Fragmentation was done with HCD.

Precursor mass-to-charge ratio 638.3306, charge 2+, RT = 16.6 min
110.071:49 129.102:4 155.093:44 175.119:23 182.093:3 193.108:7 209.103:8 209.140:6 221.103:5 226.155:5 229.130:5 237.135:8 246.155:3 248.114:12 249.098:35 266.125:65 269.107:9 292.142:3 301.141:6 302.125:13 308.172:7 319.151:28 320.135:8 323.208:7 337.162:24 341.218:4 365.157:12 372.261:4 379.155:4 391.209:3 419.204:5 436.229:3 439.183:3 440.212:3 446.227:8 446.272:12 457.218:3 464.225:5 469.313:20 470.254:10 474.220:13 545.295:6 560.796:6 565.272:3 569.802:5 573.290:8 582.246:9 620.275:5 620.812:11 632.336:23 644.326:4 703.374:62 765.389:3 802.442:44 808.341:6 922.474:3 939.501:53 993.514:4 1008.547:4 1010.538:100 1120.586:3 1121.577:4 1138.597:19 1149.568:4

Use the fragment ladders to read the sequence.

Precursor: m/z 638.3306; charge: 2+; neutral mass: 1274.647 Da.

For the y series, read from the C-terminus and start from water plus a proton (19.018):
y1 175.119: +156.101 = R
y2 246.155: +71.036 = A
y4 446.272: +200.117 = maybe L/I + S, or T + V; order not shown
y? 632.336: +186.064 = maybe W, or A + D, or E + G; order not shown
y? 703.374: +71.038 = A
y? 802.442: +99.068 = V
y? 939.501: +137.059 = H
y? 1010.538: +71.037 = A
y? 1138.597: +128.059 = Q
The gap from the last y ion to the whole peptide (MH+) is 137.06, which corresponds to H

b ions: N-terminus first, starting mass one proton (1.007):
b2 266.125: +265.118 = maybe H + Q; order not shown
b3 337.162: +71.037 = A
b4 474.220: +137.058 = H
b5 573.290: +99.070 = V
b6 644.326: +71.036 = A

Partial sequence: HQAHVA{186.064}{200.117}AR.

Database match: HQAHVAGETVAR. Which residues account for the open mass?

GE weighs 186.064, for the gap of 186.064.
TV weighs 200.116, for the gap of 200.117.
The whole peptide comes to 1274.648 Da, against 1274.647 measured.

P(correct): 0.99
Peak identities:
m/z 175.119: y(1)
m/z 246.155: y(2)
m/z 446.272: y(4)
m/z 632.336: y(6)
m/z 703.374: y(7)
m/z 802.442: y(8)
m/z 939.501: y(9)
m/z 470.254: y(9)²⁺
m/z 1010.538: y(10)
m/z 1138.597: y(11)
m/z 569.802: y(11)²⁺
m/z 266.125: b(2)
m/z 337.162: b(3)
m/z 474.220: b(4)
m/z 573.290: b(5)
m/z 644.326: b(6)
m/z 229.130: y(2)-NH3
m/z 922.474: y(9)-NH3
m/z 993.514: y(10)-NH3
m/z 1120.586: y(11)-H2O
m/z 1121.577: y(11)-NH3
m/z 560.796: y(11)-H2O²⁺
m/z 248.114: b(2)-H2O
m/z 249.098: b(2)-NH3
m/z 319.151: b(3)-H2O
m/z 320.135: b(3)-NH3
m/z 457.218: b(9)-H2O²⁺
m/z 446.227: a(4)
m/z 545.295: a(5)
m/z 209.103: internal-AH
m/z 209.140: internal-HV-CO
m/z 237.135: internal-HV
m/z 308.172: internal-AHV
m/z 436.229: internal-QAHV
m/z 110.071: immonium H